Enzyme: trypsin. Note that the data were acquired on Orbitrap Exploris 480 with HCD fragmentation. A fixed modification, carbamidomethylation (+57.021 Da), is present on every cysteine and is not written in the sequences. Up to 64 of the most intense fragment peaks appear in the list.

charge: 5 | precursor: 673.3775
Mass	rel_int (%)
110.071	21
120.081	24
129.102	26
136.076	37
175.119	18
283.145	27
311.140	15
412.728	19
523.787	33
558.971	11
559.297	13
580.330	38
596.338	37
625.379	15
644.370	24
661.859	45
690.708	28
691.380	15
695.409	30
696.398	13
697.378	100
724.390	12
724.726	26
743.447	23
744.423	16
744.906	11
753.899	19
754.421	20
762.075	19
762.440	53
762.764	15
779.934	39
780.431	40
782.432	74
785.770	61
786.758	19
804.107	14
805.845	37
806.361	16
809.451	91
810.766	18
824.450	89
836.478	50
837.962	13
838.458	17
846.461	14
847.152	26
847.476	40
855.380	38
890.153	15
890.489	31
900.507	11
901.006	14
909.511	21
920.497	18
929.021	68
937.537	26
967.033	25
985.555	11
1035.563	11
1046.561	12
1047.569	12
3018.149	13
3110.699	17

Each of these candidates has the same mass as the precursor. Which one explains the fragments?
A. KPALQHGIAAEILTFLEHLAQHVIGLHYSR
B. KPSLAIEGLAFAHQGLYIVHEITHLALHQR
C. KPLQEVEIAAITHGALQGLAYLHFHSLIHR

C (KPLQEVEIAAITHGALQGLAYLHFHSLIHR).

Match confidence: 0.99
Ion assignments: y1 175.12 | y5 625.38 | y6 762.44 | y7 909.51 | y8 1046.56 | y8++ 523.79 | y9++ 580.33 | y10++ 661.86 | y11++ 697.38 | y13++ 782.43 | y14++ 846.46 | y17++ 967.03 | y18++ 1035.56 | y18+++ 690.71 | y19+++ 724.39 | y21+++ 785.77 | y22+++ 809.45 | y23+++ 847.15 | y24+++ 890.15 | b5 596.34 | b6 695.41 | b7 824.45 | b7++ 412.73 | b8 937.54 | b14++ 744.42 | b15++ 779.93 | b16++ 836.48 | b17++ 900.51 | b18++ 929.02 | b19++ 985.56 | y12-H2O++ 744.91 | y14-NH3++ 837.96 | b8-NH3 920.50 | immonium H 110.07 | immonium F 120.08 | immonium Y 136.08 | y19+++ iso1 724.73 | b15++ iso1 780.43 | y14-NH3++ iso1 838.46 | y24+++ iso1 890.49 | b17++ iso1 901.01 | y8 iso1 1047.57